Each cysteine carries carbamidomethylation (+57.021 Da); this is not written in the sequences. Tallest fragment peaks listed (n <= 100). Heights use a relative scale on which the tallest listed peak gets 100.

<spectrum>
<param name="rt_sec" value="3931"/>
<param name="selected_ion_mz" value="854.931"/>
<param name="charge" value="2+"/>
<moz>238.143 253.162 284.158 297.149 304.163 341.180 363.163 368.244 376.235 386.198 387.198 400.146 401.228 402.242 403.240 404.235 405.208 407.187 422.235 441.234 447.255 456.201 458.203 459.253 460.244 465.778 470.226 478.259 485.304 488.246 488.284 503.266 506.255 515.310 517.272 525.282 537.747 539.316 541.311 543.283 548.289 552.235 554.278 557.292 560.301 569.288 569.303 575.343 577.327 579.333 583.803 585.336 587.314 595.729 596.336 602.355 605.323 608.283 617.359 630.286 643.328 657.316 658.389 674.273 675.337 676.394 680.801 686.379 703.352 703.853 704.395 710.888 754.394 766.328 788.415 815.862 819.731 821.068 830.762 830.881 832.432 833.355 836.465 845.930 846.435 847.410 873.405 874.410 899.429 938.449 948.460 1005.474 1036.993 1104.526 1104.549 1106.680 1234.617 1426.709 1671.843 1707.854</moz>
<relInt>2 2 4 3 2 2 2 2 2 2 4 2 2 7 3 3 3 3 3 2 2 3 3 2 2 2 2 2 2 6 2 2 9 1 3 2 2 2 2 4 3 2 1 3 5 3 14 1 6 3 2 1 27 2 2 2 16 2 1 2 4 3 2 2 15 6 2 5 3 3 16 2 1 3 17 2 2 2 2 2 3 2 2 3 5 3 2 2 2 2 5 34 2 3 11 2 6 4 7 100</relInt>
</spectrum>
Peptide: FGVTTVVGCLGTDGIGR
Assignment confidence: secure
Other possibilities: none
Chemical formula: C73H121N21O24S; Order taken from the database: F1-V3, G11-T12, G14-R17
Labelled peaks: 1005.474 -> y10, 587.314 -> b6-H2O, 788.415 -> y8, 605.323 -> b6, 704.395 -> b7, 675.337 -> y7, 1104.549 -> y11, 506.255 -> b5, 402.242 -> y4, 488.246 -> b5-H2O, 577.327 -> a6, 676.394 -> a7, 948.460 -> y9, 686.379 -> b7-H2O, 846.435 -> p-NH3^2, 387.198 -> b4-H2O, 405.208 -> b4, 657.316 -> y7-H2O, 845.930 -> p-H2O^2, 703.853 -> y14^2 M+1, 703.352 -> y14^2, 517.272 -> y5, 478.259 -> a5, 386.198 -> y8-NH3^2, 304.163 -> b3

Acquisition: Cleavage enzyme: trypsin.